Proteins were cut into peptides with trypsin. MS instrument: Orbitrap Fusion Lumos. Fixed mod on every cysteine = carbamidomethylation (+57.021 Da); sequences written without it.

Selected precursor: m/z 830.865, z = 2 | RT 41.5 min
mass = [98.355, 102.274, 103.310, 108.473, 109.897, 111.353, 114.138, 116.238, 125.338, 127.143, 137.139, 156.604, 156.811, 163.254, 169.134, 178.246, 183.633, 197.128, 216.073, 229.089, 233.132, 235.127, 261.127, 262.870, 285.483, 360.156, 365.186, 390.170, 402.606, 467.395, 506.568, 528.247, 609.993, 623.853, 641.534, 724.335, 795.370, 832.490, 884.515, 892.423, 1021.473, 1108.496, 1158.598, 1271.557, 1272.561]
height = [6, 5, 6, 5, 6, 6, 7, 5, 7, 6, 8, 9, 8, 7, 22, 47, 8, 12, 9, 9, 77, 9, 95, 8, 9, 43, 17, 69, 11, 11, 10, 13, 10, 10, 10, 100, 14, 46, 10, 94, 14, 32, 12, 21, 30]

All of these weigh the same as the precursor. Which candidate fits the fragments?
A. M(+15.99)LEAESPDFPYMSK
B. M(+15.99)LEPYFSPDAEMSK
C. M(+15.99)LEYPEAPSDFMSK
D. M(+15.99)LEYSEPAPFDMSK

M(+15.99)LEYSEPAPFDMSK, labeled D. The b and y ion matches total 5 for A, 4 for B, 5 for C and 9 for D.

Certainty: 99%
What each peak is: y6 at 724.335, b2 at 261.127, y8 at 892.423, a2 at 233.132, b3 at 390.170, PFD internal at 360.156, y10 at 1108.496, y11 isotope at 1272.561, y11 at 1271.557, y3 at 365.186, y9 at 1021.473, y7 at 795.370, PAPFD internal at 528.247, b2-CH4SO at 197.128